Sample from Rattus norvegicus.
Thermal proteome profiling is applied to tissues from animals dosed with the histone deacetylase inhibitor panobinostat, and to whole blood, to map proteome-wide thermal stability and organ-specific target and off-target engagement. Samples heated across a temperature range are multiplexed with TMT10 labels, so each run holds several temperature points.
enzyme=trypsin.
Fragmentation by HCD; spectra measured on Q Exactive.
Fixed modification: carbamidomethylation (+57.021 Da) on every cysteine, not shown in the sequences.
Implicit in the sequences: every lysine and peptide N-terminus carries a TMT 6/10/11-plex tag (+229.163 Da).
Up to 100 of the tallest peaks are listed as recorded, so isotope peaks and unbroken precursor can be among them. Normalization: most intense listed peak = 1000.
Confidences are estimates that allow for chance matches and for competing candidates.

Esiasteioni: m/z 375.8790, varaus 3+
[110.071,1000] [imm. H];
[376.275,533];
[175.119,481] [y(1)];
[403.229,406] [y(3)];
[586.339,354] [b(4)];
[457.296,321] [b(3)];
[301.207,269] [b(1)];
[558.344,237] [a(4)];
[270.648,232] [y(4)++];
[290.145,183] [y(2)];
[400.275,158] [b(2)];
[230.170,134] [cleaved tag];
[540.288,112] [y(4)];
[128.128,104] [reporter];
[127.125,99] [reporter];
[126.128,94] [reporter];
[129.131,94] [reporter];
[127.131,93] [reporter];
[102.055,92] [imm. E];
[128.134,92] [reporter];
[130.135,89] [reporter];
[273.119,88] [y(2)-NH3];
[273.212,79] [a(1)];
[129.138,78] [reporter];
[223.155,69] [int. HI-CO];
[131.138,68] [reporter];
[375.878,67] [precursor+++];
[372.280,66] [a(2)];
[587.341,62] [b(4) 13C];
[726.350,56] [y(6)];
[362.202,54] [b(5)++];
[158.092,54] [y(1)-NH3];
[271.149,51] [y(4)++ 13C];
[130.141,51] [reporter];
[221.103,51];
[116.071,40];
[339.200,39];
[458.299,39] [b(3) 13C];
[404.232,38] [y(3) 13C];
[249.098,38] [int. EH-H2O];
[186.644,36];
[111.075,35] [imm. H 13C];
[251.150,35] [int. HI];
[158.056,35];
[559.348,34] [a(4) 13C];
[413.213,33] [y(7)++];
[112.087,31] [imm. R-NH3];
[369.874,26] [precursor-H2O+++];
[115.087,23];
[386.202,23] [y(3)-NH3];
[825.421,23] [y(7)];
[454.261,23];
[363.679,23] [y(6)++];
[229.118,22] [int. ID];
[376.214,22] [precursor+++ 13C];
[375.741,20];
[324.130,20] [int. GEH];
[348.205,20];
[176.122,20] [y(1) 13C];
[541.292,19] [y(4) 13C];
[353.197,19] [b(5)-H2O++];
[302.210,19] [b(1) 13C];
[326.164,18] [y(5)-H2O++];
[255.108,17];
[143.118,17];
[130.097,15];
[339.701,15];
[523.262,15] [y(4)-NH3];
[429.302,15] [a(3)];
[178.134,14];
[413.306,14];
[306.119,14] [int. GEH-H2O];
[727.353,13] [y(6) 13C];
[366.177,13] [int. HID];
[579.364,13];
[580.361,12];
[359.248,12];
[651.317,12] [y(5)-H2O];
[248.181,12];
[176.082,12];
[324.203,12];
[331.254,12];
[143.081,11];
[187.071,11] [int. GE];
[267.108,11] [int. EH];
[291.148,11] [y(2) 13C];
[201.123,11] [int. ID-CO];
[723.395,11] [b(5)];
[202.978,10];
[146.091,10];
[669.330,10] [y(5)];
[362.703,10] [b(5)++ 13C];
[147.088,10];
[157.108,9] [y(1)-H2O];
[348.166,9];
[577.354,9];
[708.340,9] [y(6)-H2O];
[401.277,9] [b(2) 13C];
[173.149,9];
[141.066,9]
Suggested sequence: AVGEHIDR, near certain
Modified residues: only the fixed ones
Molecular formula: C45[13C]4H81N14[15N]O15
Matched intensity: 85%
Protein match: AN1-type zinc finger protein 2B (Zfand2b, Q4KLG9)
Order taken from the database: none